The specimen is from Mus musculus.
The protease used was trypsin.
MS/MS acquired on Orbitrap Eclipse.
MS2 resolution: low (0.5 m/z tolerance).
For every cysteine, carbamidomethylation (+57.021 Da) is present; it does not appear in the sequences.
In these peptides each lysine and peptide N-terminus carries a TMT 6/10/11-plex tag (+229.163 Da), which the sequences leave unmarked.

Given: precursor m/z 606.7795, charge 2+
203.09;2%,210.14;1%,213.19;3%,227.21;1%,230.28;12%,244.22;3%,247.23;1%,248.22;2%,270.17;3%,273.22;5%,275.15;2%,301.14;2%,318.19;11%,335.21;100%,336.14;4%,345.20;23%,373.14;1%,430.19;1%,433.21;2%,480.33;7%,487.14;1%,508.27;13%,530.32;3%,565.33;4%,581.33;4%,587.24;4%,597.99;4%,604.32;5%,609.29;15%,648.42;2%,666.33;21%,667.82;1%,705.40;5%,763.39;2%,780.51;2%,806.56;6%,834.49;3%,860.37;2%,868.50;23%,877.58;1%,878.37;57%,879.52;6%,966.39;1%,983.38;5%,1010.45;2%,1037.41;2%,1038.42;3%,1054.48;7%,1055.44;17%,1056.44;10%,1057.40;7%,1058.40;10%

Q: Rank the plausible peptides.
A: DYTGPDCR
How sure: almost certain
Next best: none found

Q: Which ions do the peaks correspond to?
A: y2 (335.21) | b6 (878.37) | y7 (868.50) | b1 (345.20) | b4 (666.33) | b3 (609.29) | b2 (508.27) | y2-NH3 (318.19) | a2 (480.33) | b6 isotope (879.52) | y6 (705.40) | y5 (604.32) | a3 (581.33) | y5-NH3 (587.24) | precursor-H2O++ (597.99) | b7 (1038.42) | a7 (1010.45) | b4-H2O (648.42) | b6-H2O (860.37) | b5 (763.39)